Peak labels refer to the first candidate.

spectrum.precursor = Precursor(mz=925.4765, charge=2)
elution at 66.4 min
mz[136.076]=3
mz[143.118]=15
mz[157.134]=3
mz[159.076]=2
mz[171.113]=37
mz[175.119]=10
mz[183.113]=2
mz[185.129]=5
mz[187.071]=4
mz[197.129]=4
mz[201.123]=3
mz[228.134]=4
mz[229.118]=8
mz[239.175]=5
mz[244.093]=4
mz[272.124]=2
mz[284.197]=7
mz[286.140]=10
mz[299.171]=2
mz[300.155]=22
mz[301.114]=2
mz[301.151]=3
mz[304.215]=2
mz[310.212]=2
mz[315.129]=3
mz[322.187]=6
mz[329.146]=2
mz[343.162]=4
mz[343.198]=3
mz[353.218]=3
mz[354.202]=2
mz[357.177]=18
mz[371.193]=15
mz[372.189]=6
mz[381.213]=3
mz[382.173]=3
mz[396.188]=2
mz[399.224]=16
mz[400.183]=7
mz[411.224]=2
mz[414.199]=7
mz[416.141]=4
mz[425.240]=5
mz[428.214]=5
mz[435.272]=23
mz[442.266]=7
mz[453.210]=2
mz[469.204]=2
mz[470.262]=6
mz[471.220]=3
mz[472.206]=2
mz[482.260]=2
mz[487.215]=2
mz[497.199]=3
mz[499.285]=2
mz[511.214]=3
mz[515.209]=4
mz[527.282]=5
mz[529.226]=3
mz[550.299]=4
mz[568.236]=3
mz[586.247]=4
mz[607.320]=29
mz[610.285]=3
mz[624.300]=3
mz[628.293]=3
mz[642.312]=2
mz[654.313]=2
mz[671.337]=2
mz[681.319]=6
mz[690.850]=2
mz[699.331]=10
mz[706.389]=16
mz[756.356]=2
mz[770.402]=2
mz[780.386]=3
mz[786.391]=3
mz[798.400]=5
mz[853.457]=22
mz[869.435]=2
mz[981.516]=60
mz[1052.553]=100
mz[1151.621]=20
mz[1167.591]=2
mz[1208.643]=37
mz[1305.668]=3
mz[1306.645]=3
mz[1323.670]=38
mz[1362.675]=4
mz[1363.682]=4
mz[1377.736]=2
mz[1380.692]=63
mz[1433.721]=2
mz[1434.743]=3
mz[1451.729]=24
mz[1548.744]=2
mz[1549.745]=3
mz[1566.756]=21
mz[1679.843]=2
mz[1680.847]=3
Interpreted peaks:
ion	m/z
a2	143.118
AL-CO internal	157.134
DA-CO internal	159.076
b2	171.113
y1	175.119
AL internal	185.129
DA internal	187.071
LD-CO internal	201.123
GVA internal	228.134
LD internal	229.118
DAG internal	244.093
N[+0.9840]GV internal	272.124
b3	284.197
GDL internal	286.140
VAGA internal	299.171
ALD internal	300.155
AGN[+0.9840]G internal	301.114
y2	322.187
GN[+0.9840]GV internal	329.146
N[+0.9840]GVA internal	343.162
LDAG internal	357.177
ALDA internal	371.193
b4-H2O	381.213
b4	399.224
y3	435.272
a5	442.266
b5	470.262
y9-H2O²⁺	482.260
a6	499.285
b6	527.282
y4	550.299
y5	607.320
b7-H2O	624.300
b7	642.312
a8	671.337
b8-H2O	681.319
y14²⁺	690.850
b8	699.331
y6	706.389
a9	770.402
b9-H2O	780.386
b9	798.400
y7	853.457
b10	869.435
y9	981.516
y10	1052.553
y11	1151.621
y12	1208.643
y13-H2O	1305.668
y13-NH3	1306.645
y13	1323.670
y14-H2O	1362.675
y14-H2O isotope	1363.682
y14	1380.692
y15-H2O	1433.721
y15	1451.729
y16-H2O	1548.744
y16-H2O isotope	1549.745
y16	1566.756
y17	1679.843
y17 isotope	1680.847
Plausible peptides:
#1 VALDAGN[+0.9840]GVAGAFVGDLFR: high, 99%
Molecular formula: C83H128N22O26
Calculated mass: 1848.9370 Da
Precursor mass error: +0.8 ppm
Share of listed intensity explained: 86%
Bond coverage: 16 of 18
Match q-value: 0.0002
From protein: Phosphomannomutase (manB2, Q0K7R0)
Taxon: Cupriavidus necator
Stretches of unproven order: V1-A2, G11-A12

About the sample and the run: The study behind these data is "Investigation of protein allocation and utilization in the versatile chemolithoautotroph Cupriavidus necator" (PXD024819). The sample originates from Cupriavidus necator H16. The sample: strain: H16 (DSM 428); genome: GCA_000009285.2; material: whole cells; setting: chemostat steady state; medium: minimal medium, ammonium limitation (fructose carbon source); dilution rate: 0.25 per hour. Digestion enzyme: trypsin. Tandem mass spectra were obtained on Q Exactive HF by means of HCD fragmentation.